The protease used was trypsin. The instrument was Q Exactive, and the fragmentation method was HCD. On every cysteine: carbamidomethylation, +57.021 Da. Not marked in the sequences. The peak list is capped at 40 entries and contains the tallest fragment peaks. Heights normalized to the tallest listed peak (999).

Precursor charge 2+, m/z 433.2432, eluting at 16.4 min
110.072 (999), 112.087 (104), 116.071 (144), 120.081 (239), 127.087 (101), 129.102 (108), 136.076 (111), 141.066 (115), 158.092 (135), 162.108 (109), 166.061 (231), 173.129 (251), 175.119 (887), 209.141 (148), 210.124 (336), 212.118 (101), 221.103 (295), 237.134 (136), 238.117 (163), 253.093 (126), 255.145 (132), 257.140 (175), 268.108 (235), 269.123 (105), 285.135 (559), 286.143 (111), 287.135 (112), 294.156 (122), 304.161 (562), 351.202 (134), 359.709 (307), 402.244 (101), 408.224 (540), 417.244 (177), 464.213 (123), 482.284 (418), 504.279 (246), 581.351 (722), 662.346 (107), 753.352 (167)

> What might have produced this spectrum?
FHVGHLR
Reliability: confident
Other candidates: n/a

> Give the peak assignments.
[(175.119, "y1"), (482.284, "y4"), (581.351, "y5"), (359.709, "y6^2"), (285.135, "b2"), (158.092, "y1-17"), (257.140, "a2"), (209.141, "internal HV-28"), (237.134, "internal HV"), (294.156, "internal HVG"), (110.072, "immonium H"), (112.087, "immonium R-17"), (120.081, "immonium F")]

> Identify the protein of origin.
Probable arginine--tRNA ligase, mitochondrial (RARS2, Q5T160), residues 140 to 146.

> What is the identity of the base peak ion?
m/z: 110.072 | Ion: immonium H | Description: the immonium ion of histidine